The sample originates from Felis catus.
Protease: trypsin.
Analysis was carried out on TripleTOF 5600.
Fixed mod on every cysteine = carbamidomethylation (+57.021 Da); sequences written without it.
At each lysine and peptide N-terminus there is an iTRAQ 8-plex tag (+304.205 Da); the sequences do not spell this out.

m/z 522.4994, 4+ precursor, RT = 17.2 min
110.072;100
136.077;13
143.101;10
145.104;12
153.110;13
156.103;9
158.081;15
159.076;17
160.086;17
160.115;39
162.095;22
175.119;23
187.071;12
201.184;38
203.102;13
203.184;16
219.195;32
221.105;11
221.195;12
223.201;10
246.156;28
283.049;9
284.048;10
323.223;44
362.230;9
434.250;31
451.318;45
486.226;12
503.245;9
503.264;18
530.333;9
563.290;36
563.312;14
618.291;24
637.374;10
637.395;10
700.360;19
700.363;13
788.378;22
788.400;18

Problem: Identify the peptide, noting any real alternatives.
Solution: EEHFEGEHGLDQEAR
Assignment confidence: 99%

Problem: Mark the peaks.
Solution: y1 (175.119) | y2 (246.156) | y4 (503.264) | y5 (618.291) | y7 (788.400) | b1 (434.250) | b2 (563.290) | b3 (700.360) | y4-NH3 (486.226) | imm. H (110.072)

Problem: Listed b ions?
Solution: b1, b2 and b3.

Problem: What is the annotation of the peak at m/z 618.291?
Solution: m/z 618.291 corresponds to y5, i.e. the last 5 residues (DQEAR), charge 1+.

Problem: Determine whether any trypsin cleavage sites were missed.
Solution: Count: 0.